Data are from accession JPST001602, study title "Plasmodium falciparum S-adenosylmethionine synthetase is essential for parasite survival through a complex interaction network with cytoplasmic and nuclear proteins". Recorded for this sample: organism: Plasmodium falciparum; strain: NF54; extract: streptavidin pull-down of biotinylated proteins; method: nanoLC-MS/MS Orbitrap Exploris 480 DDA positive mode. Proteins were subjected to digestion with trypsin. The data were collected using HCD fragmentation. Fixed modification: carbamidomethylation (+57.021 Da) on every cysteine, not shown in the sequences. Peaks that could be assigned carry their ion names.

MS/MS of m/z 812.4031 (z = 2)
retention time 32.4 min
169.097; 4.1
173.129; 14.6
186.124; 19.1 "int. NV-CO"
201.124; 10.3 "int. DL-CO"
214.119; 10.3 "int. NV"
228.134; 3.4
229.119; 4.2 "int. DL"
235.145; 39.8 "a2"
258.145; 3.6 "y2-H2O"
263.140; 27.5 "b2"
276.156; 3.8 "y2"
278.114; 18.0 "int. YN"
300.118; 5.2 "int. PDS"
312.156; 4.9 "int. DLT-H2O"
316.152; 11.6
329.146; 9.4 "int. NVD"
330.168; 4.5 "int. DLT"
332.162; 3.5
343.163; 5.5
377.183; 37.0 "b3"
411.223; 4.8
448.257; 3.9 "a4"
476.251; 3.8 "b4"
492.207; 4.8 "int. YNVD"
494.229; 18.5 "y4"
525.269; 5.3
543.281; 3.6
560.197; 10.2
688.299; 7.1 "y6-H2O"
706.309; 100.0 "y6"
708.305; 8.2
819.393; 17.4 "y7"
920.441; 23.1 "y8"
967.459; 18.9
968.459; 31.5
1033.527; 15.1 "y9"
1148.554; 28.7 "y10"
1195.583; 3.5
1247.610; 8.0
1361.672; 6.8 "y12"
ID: VYNVDLTIPDSMEK - very high
Molecular formula: C71H114N16O25S
Precursor mass error: +3.4 ppm
Share of listed intensity explained: 76%
Backbone bonds with an ion: 9 of 13
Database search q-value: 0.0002
Observed mass: 1622.792 Da
Residues the ladder does not order: V1-Y2, P9-D10, S11-M12, E13-K14